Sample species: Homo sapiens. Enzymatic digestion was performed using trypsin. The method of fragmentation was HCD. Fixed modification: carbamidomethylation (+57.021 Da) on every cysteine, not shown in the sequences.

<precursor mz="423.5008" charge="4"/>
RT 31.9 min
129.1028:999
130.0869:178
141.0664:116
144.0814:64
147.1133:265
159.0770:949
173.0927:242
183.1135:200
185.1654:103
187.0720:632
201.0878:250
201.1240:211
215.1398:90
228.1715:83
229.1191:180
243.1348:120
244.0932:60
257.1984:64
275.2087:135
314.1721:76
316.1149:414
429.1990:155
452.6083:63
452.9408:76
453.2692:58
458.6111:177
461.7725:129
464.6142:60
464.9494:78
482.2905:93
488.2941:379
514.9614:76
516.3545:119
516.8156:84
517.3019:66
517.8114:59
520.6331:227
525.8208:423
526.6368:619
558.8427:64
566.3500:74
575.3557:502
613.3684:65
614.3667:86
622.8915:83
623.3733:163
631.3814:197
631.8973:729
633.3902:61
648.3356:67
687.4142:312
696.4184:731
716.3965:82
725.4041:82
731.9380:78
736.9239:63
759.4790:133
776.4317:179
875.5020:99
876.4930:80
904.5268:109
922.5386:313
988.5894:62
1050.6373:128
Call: LDAELVKYKDQIKK
How sure: firm
Modified residues: none
Molecular formula: C77H131N19O23
Share of listed intensity explained: 81%
Cleavages seen: 12 of 13
Source protein: Charged multivesicular body protein 5 (CHMP5, Q9NZZ3)
Residues: 38-51
Measured neutral mass: 1689.974 Da
Interpreted peaks: 129.10 y1-H2O, 159.08 internal DA-CO, 696.42 y11++, 631.90 y10++, 187.07 internal DA, 526.64 y13+++, 575.36 y9++, 525.82 y8++, 316.11 internal DAE, 488.29 y12+++, 922.54 y7, 687.41 y11-H2O++, 147.11 y1, 201.09 internal AE, 173.09 internal AE-CO, 201.12 a2, 631.38 y5, 229.12 b2, 130.09 y1-NH3, 429.20 b4, 275.21 y2, 759.48 y6, 461.77 y7++, 1050.64 y8, 243.13 internal EL, 516.35 y4, 904.53 y7-H2O, 215.14 internal EL-CO, 516.82 y8-H2O++, 622.89 y10-H2O++, 228.17 internal VK, 731.94 y12++, 464.95 y11+++ isotope, 314.17 internal AEL, 566.35 y9-H2O++, 517.30 y8-NH3++, 613.37 y5-H2O, 257.20 y2-H2O, 464.61 y11+++, 244.09 internal DQ